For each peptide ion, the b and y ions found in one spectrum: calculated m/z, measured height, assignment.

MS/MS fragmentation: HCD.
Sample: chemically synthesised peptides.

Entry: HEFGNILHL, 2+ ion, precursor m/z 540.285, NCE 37
132.102/1 y1
267.109/61 b2
269.161/100 y2
382.245/12 y3
414.177/8 b3
471.199/5 b4
474.738/1 b8++
495.329/2 y4
585.242/50 b5
666.393/3 y6
698.326/46 b6
811.410/20 b7
813.462/6 y7
942.504/3 y8

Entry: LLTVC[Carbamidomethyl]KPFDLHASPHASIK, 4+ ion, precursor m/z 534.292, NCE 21
227.175/17 b2
328.223/2 b3
354.201/2 y10+++
474.257/1 y9++
530.799/8 y10++
569.959/5 y15+++
602.982/7 y16+++
636.665/100 y17+++
663.352/1 b18+++
674.359/13 y18+++
710.373/3 y13++
854.435/1 y15++

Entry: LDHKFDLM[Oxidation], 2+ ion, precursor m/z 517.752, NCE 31
166.053/100 y1
229.118/11 b2
279.137/20 y2
366.177/14 b3
378.687/7 b6++
403.697/77 y6++
435.229/22 b7++
461.210/47 y7++
494.272/9 b4
541.233/4 y4
641.341/17 b5
669.328/20 y5
756.367/40 b6
806.387/15 y6
869.452/23 b7
921.413/11 y7

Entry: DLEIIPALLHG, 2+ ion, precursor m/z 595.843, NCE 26
213.098/11 y2
229.118/32 b2
304.182/10 y6++
326.182/4 y3
358.161/66 b3
360.724/2 y7++
439.266/2 y4
471.245/49 b4
481.787/2 y9++
510.303/2 y5
584.329/11 b5
607.356/100 y6
720.440/44 y7
833.524/28 y8
962.567/15 y9

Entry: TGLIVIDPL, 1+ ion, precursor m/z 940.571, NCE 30
159.076/3 b2
229.155/44 y2
272.160/100 b3
344.182/15 y3
385.245/90 b4
484.313/76 b5
556.334/2 y5
597.397/12 b6
712.424/9 b7

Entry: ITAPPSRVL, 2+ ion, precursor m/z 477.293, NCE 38
132.102/3 y1
215.139/9 b2
286.176/11 b3
334.708/38 y6++
387.271/2 y3
474.303/8 y4
571.356/100 y5
668.409/67 y6
739.446/40 y7
822.483/2 b8
840.494/21 y8

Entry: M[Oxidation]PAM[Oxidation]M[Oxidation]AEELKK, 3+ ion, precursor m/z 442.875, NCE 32
147.113/55 y1
194.650/18 y3++
245.095/16 b2
259.171/3 y4++
275.208/56 y2
316.133/25 b3
323.692/3 y5++
359.211/16 y6++
388.292/49 y3
432.728/9 y7++
463.168/100 b4
506.246/32 y8++
517.334/78 y4
541.765/16 y9++
590.291/42 y10++
610.203/25 b5
646.377/70 y5
681.240/10 b6
717.414/33 y6
810.283/2 b7
864.450/8 y7
1011.485/2 y8
1082.522/2 y9

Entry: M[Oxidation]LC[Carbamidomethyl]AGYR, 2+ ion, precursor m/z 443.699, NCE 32
175.119/13 y1
261.127/8 b2
313.639/4 y5++
338.182/7 y2
370.181/1 y6++
395.204/27 y3
421.157/6 b3
466.241/47 y4
626.271/100 y5
739.356/19 y6

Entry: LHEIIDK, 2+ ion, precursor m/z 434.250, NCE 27
147.113/19 y1
251.150/46 b2
262.140/17 y2
375.224/9 y3
377.708/100 y6++
380.193/20 b3
488.308/10 y4
493.277/10 b4
606.361/6 b5
617.350/46 y5
721.388/8 b6
754.409/9 y6

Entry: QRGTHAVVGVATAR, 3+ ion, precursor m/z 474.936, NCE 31
175.119/4 y1
246.156/1 y2
290.651/60 b5++
326.170/100 b6++
347.204/4 y3
375.704/42 b7++
418.241/12 y4
425.238/7 b8++
443.236/3 b4
453.749/8 b9++
503.283/1 b10++
517.309/8 y5
574.331/60 y6
580.295/12 b5
651.332/11 b6
673.399/51 y7
750.401/4 b7
772.468/15 y8
843.505/5 y9

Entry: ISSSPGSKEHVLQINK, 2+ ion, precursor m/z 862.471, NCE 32
147.113/16 y1
201.123/32 b2
261.156/87 y2
374.240/39 y3
375.187/5 b4
502.298/26 y4
505.749/5 b10++
555.283/8 b11++
598.343/8 y10++
611.825/13 b12++
615.382/42 y5
675.380/100 y12++
714.451/11 y6
718.896/32 y13++
732.396/11 b14++
762.412/26 y14++
789.418/11 b15++
805.928/39 y15++
851.510/18 y7
873.431/8 b9
980.552/13 y8
1010.490/11 b10
1108.647/11 y9
1109.559/21 b11
1222.643/18 b12
1252.701/13 y11
1349.754/39 y12
1463.785/16 b14

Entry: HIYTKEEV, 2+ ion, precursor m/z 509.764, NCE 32
118.086/17 y1
247.129/6 y2
251.150/100 b2
386.703/20 b6++
414.214/16 b3
451.224/34 b7++
504.266/39 y4
515.261/23 b4
605.314/20 y5
643.356/10 b5
768.377/61 y6
772.399/14 b6
881.461/23 y7